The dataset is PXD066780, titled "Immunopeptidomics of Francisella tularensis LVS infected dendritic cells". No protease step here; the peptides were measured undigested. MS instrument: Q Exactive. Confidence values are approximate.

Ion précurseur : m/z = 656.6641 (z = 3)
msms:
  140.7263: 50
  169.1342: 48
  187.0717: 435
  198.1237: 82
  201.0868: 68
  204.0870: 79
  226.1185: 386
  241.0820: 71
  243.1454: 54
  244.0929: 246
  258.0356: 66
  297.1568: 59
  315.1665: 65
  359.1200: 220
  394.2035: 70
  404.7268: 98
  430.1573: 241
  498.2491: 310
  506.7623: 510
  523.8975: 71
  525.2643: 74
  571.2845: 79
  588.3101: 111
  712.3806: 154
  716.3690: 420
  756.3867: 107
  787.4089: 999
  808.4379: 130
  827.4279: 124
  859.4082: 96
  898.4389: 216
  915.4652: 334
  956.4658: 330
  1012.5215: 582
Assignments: 187.0717 is y2-H2O, 198.1237 is internal PQ-CO, 201.0868 is internal AE, 226.1185 is internal PQ, 244.0929 is b2, 297.1568 is internal PQA, 315.1665 is internal DAK, 359.1200 is b3, 394.2035 is y7++, 430.1573 is b4, 498.2491 is y9-NH3++, 506.7623 is y9++, 571.2845 is y10++, 588.3101 is y5, 716.3690 is y6, 756.3867 is b7, 787.4089 is y7, 827.4279 is b8, 898.4389 is y8-NH3, 915.4652 is y8, 956.4658 is b9, 1012.5215 is y9
Likeliest peptide: DQDAKVVAEPQAQRVQEG
Certainty: near certain
Calculated monoisotopic mass: 1966.9708 Da
Precursor mass error: -0.2 ppm
Protein match: La-related protein 4B (Larp4b, Q6A0A2)
Location: 4-21
Protein's organism: Mus musculus